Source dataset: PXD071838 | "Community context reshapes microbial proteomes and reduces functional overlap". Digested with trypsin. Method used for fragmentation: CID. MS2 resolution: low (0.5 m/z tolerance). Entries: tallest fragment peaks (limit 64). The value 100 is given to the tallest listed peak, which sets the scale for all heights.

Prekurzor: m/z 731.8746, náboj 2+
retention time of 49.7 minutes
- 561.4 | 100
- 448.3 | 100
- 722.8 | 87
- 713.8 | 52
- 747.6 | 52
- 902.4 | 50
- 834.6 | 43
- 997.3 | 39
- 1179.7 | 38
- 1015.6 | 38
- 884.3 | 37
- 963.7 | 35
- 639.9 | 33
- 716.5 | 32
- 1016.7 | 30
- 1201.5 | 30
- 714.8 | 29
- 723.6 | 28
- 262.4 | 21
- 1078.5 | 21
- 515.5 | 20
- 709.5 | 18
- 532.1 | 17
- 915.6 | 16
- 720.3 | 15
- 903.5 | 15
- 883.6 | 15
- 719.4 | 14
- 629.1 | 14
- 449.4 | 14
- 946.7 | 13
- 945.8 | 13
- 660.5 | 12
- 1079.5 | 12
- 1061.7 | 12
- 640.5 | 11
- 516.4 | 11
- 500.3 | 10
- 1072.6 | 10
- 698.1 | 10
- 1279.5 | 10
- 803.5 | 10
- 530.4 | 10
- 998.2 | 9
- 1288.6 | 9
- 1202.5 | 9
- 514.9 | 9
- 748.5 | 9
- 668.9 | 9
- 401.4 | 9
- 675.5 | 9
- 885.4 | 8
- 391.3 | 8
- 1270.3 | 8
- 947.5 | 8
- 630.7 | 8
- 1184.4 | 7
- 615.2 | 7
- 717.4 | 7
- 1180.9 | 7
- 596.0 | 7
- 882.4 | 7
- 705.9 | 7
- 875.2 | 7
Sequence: LAVTDESSVLGESR (near certain)
Elemental formula: C60H103N17O25; Theoretical neutral mass: 1461.7311 Da; Matched intensity: 62%; Bond coverage: 13 of 13; From protein: Fibro-slime domain-containing protein/pilin isopeptide linkage domain-containing protein (SAMN02745229_01975, A0A1M5Z3J3); Neutral mass: 1461.735 Da
Annotated peaks: y2 (262.4) | y3 (391.3) | y4 (448.3) | y5 (561.4) | y6 (660.5) | y7 (747.6) | y8 (834.6) | y9 (963.7) | y10 (1078.5) | y11 (1179.7) | y12++ (639.9) | y13++ (675.5) | b5 (500.3) | b7 (716.5) | b8 (803.5) | b9 (902.4) | b10 (1015.6) | b11 (1072.6) | b12 (1201.5) | b13 (1288.6) | p-H2O++ (722.8) | y4 13C (449.4) | b7 13C (717.4) | y7 13C (748.5) | b9 13C (903.5) | b10 13C (1016.7) | y10 13C (1079.5) | y11 13C (1180.9) | b12 13C (1202.5)